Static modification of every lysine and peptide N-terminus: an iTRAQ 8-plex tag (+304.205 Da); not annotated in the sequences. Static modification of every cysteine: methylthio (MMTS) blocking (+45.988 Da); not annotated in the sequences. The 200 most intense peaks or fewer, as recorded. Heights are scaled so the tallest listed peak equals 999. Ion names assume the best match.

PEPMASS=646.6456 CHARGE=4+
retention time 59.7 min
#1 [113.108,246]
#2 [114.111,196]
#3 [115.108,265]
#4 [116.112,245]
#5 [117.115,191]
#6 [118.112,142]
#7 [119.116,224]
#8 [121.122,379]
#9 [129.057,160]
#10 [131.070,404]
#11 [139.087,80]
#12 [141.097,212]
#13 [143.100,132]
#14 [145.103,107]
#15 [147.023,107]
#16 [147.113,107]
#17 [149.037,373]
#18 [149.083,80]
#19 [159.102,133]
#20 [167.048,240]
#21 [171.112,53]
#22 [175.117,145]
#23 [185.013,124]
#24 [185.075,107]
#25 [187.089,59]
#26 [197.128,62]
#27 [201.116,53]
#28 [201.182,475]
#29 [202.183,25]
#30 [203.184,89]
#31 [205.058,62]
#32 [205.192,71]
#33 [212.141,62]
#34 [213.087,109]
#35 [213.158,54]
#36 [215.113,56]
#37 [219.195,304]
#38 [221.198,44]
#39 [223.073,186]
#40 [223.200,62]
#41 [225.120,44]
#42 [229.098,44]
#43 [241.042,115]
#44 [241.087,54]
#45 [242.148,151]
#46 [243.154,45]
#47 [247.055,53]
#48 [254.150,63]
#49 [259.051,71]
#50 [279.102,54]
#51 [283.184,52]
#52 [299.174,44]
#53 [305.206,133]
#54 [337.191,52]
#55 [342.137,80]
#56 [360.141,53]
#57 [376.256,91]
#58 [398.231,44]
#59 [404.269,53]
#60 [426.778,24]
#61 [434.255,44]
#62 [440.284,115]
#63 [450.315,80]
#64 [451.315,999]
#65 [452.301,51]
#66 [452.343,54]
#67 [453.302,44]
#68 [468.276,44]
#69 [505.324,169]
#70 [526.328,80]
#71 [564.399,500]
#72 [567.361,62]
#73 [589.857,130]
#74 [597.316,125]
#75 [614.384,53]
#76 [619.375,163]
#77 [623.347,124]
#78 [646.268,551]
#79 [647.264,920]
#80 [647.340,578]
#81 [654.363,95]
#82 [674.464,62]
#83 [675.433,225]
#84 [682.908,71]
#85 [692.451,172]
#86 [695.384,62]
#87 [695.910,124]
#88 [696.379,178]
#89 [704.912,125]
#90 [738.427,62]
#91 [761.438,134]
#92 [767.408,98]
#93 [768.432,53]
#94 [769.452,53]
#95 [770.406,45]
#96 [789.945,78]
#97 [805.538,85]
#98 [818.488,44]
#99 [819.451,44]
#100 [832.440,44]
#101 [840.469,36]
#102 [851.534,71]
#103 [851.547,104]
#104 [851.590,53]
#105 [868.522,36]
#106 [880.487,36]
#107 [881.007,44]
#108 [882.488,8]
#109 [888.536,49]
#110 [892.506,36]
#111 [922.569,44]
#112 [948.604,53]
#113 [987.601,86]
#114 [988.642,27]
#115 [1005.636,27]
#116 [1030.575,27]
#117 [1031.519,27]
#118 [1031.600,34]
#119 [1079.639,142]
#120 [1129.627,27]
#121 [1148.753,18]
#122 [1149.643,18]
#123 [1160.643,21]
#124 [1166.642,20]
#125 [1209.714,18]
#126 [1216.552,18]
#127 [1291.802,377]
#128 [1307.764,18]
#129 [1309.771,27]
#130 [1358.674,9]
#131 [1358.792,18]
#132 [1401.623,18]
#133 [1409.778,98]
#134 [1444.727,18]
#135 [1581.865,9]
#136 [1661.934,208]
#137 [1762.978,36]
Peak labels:
- y1, 451.315
- y2, 564.399
- reporter ion, 121.122
- reporter ion, 115.108
- reporter ion, 113.108
- reporter ion, 116.112
- y3-NH3, 675.433
- reporter ion, 119.116
- b10-H2O, 1661.934
- reporter ion, 114.111
- reporter ion, 117.115
- b7-NH3++, 696.379
- y3, 692.451
- reporter ion, 118.112
- b4, 1079.639
- b8++, 761.438
- b5++, 589.857
- b7++, 704.912
- b7-H2O++, 695.910
- b2, 851.547
- y4, 805.538
- b9++, 789.945
- b3, 948.604
- y12++, 818.488
- b11-H2O++, 881.007
- b10++, 840.469
- y6-NH3, 988.642
- y6, 1005.636
- b6, 1307.764
Top hit: KNPMVETLGTVLQLK 0.99
Intensity explained: 33%
Bonds covered: 13 of 14
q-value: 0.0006
From protein: Tyrosine-protein phosphatase non-receptor type 11 (PTPN11, Q06124)
Measured neutral mass: 2582.553 Da
Residues whose order the peaks leave open: K1-N2

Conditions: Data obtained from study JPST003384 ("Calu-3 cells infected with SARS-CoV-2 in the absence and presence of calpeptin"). The sample comes from Homo sapiens. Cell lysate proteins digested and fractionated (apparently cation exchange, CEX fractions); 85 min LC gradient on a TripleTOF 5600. Sample conditions: strain: Calu-3; material: cells. The proteins were cleaved with trypsin. Acquisition was done on TripleTOF 5600.